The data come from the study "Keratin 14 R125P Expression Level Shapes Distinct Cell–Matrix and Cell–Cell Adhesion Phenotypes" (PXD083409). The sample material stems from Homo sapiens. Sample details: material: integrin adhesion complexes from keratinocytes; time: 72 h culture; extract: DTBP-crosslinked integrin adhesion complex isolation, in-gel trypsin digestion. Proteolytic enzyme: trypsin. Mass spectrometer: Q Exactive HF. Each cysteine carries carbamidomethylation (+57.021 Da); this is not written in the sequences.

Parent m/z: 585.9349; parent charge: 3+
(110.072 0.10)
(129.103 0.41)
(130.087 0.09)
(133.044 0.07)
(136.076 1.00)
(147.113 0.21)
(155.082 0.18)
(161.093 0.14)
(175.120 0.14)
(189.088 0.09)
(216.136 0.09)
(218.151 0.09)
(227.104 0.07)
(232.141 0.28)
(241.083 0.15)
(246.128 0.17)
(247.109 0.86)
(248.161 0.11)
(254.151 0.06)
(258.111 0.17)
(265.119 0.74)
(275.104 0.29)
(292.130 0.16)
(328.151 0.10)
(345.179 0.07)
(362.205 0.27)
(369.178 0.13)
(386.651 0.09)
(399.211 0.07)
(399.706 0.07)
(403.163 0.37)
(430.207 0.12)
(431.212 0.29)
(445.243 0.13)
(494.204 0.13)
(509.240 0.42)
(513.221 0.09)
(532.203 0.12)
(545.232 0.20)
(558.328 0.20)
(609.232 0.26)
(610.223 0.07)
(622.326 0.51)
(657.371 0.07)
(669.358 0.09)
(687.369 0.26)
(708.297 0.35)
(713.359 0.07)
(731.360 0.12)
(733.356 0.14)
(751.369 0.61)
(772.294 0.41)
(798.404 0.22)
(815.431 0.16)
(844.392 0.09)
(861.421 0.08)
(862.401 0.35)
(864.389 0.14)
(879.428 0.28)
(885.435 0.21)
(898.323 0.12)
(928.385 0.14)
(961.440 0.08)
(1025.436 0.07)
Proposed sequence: TSSKPETPGVYDM[+15.9949]DGR (99%)
Mods: oxidation on M13
Molecular formula: C72H114N20O29S
Calculated monoisotopic mass: 1754.7781 Da
Precursor error: +2.7 ppm
Share of listed intensity explained: 33%
Backbone bonds with an ion: 9 of 15
Protein match: Laminin subunit alpha-3 (LAMA3, Q16787)
Protein positions: 2508-2523
Species: Homo sapiens
Matched peaks:
* 136.076 = imm. Y
* 161.093 = a2
* 175.120 = y1
* 189.088 = b2
* 232.141 = y2
* 254.151 = int PGV
* 258.111 = b3-H2O
* 328.151 = int PET
* 386.651 = y6 2+
* 430.207 = y4-CH4SO
* 494.204 = y4
* 513.221 = y9 2+
* 545.232 = y5-CH4SO
* 609.232 = y5
* 708.297 = y6-CH4SO
* 731.360 = b7
* 772.294 = y6
* 864.389 = y8-CH4SO
* 885.435 = b9
* 928.385 = y8
* 961.440 = y9-CH4SO
* 1025.436 = y9